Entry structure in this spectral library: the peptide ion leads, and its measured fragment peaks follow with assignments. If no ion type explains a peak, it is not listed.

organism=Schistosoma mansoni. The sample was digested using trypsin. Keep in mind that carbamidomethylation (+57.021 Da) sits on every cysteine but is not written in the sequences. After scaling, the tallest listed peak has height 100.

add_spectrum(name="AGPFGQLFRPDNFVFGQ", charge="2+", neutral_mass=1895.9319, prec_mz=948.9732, mzs=np.array([147.0763,187.0714,204.0979,226.1179,351.1654,430.2087,974.5146,1079.5186,1186.5983,1300.6517,1339.6766,1419.7115,1447.7188,1524.7501]), intensities=np.array([87,52,92,46,34,36,50,27,83,60,28,100,26,43]), ann=["y1","y2-NH3","y2","b3","y3","b5","b9","y9","b11","b12","y11","a13","b13","y13"])
Estimated confidence: high, 99%